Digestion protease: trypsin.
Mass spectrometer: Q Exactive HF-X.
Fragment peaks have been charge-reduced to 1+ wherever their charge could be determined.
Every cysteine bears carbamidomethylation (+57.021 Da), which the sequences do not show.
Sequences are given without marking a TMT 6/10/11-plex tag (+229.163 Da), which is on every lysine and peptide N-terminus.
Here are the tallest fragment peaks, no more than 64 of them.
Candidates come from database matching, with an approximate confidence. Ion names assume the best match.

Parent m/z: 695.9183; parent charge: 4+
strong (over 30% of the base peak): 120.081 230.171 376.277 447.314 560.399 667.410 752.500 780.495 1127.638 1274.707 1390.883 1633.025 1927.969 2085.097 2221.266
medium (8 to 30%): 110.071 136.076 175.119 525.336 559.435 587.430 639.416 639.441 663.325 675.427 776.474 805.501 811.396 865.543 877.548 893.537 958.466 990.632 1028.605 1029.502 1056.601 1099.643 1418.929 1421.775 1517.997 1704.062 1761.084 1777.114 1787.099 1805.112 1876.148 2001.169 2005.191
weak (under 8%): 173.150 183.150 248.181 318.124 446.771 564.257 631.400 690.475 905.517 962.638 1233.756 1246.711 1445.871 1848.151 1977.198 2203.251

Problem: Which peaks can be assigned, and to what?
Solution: 230.171 cleaved tag; 376.277 y1; 447.314 y2; 560.399 y3; 639.416 a4; 639.441 int PLAK; 667.410 b4; 675.427 y4; 752.500 a5; 776.474 y5; 780.495 b5; 877.548 b6; 905.517 y6; 962.638 a7; 990.632 b7; 1418.929 b9; 1517.997 b10; 1633.025 b11; 1704.062 b12; 1777.114 a13; 1787.099 b13-H2O; 1805.112 b13; 1848.151 a14; 1876.148 b14; 1977.198 a15; 2001.169 y15; 2005.191 b15; 2203.251 b17-H2O; 2221.266 b17

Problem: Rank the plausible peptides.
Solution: RSPPIPLAKVDATAETDLAK (0.99)

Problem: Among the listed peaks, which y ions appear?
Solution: y1, y2, y3, y4, y5, y6 and y15.

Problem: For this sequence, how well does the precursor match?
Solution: With a calculated m/z of 695.9177, the error comes to +0.9 ppm.

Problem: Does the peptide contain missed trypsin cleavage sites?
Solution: 2: after R1 and K9.

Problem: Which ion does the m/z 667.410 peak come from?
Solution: Peak m/z 667.410 -> b4: the first 4 residues (RSPP), charge 1+.